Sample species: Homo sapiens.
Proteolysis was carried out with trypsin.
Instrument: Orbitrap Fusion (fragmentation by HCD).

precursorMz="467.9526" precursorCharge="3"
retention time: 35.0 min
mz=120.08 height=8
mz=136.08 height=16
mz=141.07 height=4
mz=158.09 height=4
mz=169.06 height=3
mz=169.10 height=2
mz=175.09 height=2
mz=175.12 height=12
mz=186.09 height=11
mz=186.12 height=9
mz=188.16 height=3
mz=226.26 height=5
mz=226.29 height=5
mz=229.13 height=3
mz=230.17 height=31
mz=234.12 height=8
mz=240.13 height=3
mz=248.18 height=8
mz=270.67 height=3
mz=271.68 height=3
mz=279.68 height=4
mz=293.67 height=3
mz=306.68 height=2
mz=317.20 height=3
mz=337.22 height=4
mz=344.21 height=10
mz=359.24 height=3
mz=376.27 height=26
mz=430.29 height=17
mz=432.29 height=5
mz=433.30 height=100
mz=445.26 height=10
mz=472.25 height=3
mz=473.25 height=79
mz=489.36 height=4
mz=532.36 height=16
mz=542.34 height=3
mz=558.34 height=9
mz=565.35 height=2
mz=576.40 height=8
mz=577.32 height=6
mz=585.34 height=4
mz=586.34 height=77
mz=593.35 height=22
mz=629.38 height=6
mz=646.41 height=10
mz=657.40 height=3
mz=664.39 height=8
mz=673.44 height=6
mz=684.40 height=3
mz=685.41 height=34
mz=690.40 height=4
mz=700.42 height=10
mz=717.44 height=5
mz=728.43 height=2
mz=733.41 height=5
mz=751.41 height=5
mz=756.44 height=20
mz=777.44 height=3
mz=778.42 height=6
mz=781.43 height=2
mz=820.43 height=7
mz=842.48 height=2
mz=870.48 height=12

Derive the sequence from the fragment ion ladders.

The neutral mass of the precursor (m/z 467.9526, 3+) is 1400.836 Da.

y ladder, read from the C-terminal end, beginning with water plus a proton (19.018):
y1 376.27: +357.25 = K(+229.16)
y2 433.30: +57.03 = G
y3 532.36: +99.06 = V
y4 646.41: +114.05 = N
y5 717.44: +71.03 = A
Beyond the last y ion, up to the whole peptide (MH+): 684.40 = an unread stretch

b ladder as read from the N-terminus, with a proton (1.007) as the base:
b1 344.21: +343.20 = N with the terminal +229.16
b2 473.25: +129.04 = E
b3 586.34: +113.09 = L/I
b4 685.41: +99.07 = V
b5 756.44: +71.03 = A
b6 870.48: +114.04 = N
From the last b ion up to MH+ less water: 513.35 = a gap, perhaps K(+229.16) + R

The matching peptide is [TMT6plex]-NEIVANVGK[TMT6plex]; 1400.839 Da is its calculated mass. The mass differences alone cannot distinguish L from I.

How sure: almost certain
Fragment annotation: {"433.30": "y2", "473.25": "b2", "586.34": "b3", "685.41": "b4", "230.17": "cleaved tag", "376.27": "y1", "756.44": "b5", "532.36": "y3", "870.48": "b6", "186.09": "int. AN", "700.42": "y5-NH3", "445.26": "a2", "344.21": "b1", "646.41": "y4", "558.34": "a3", "629.38": "y4-NH3", "717.44": "y5", "158.09": "int. AN-CO"}